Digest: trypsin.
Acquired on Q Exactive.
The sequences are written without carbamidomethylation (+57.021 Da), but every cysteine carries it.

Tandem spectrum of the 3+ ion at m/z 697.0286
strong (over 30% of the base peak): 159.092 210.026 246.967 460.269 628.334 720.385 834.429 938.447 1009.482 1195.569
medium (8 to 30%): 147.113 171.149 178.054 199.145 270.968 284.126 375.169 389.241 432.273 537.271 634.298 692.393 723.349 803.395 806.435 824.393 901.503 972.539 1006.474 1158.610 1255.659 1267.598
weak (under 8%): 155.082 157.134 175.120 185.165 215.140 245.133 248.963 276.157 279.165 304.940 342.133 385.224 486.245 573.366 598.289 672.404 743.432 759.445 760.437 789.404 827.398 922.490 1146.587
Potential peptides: {"RFGVPYNPGEANDVALLEK": "90%", "RFGVPYNPGEANDVALIEK": "10%"}
The sequence fits with Ile and with Leu.
Mods: none; Molecular formula: C94H145N25O29; Error: -0.0 ppm; Share of listed intensity explained: 43%; Neutral mass: 2088.064 Da; Order not fixed by the main ion series: R1-V4, G9-E10, N12-V14, A15-L16
Ions assigned for the first candidate: 147.113 y1; 276.157 y2; 389.241 y3; 573.366 y5; 901.503 y8; 972.539 y9; 1158.610 y11; 1255.659 y12; 628.334 y12²⁺; 460.269 b4; 279.165 b5²⁺; 720.385 b6; 834.429 b7; 385.224 y7-H2O²⁺; 486.245 b9-NH3²⁺; 432.273 a4; 692.393 a6; 806.435 a7; 284.126 int PGE; 375.169 int PYN
Likely co-fragmented peptide: VVWANTWFDAGK, 2+, precursor 697.35. Ions: 199.145 b2; 537.271 y5; 723.349 y6; 824.393 y7; 938.447 y8; 1009.482 y9